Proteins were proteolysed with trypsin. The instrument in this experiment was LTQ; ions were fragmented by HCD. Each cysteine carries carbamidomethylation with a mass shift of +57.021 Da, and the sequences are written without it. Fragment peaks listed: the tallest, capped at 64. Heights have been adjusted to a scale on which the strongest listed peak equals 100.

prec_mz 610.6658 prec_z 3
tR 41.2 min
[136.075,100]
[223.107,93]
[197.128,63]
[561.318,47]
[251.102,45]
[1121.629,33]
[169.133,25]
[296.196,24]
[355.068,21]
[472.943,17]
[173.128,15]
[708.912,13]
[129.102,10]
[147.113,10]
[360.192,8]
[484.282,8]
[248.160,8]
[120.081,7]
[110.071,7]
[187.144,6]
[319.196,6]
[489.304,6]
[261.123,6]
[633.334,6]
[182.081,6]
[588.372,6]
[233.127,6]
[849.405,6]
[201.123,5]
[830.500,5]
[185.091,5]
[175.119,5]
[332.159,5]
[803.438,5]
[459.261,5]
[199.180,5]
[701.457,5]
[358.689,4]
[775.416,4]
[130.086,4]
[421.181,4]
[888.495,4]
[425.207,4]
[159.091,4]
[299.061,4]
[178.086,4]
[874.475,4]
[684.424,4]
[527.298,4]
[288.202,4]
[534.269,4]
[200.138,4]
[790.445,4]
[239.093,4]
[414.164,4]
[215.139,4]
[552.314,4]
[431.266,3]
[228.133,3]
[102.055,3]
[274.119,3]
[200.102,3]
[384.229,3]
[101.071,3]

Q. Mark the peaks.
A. y1 +K at 147.113, y2 +T at 248.160, y3 +A at 319.196, y5 +GI at 489.304, y6 +V at 588.372, y7 +I at 701.457, y8 +E at 830.500, y9++ +H at 484.282, y11 +PG at 1121.629, y11++ at 561.318, y14++ +PVV at 708.912, y14+++ at 472.943, y15++ +Y at 790.445, y15+++ at 527.298, b2 +SY at 251.102, b3 +Y at 414.164, y1-H2O at 129.102, y1-NH3 at 130.086, y7-NH3 at 684.424, y11-H2O++ at 552.314, a2 at 223.107, internal-PV-CO at 169.133, internal-PV at 197.128, internal-YP-CO at 233.127, internal-YP at 261.123, internal-PVV at 296.196, internal-YPV at 360.192, internal-PGHE at 421.181, internal-YPVV at 459.261, internal-PGHEI at 534.269, internal-PGHEIV at 633.334, immonium E at 102.055, immonium H at 110.071, immonium Y at 136.075

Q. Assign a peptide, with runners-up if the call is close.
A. SYYPVVPGHEIVGIATK [very high]